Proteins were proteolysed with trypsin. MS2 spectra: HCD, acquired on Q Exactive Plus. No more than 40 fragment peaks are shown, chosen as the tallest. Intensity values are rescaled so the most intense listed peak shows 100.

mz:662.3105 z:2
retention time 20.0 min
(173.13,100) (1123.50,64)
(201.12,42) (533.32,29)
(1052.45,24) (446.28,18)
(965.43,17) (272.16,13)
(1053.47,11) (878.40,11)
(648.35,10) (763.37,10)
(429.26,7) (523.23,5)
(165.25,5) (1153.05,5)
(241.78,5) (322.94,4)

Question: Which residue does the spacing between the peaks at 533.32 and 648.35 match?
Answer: gap=115.03; residue=aspartate (D); residue mass=115.03

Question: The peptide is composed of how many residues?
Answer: Residue count: 13.

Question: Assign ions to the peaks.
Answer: 173.13 (a2), 201.12 (b2), 272.16 (b3), 429.26 (y4-NH3), 446.28 (y4), 533.32 (y5), 648.35 (y6), 763.37 (y7), 878.40 (y8), 965.43 (y9), 1052.45 (y10), 1123.50 (y11)

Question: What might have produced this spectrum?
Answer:
1. TVASSDDDSPPAR(+6) (confidence 0.99)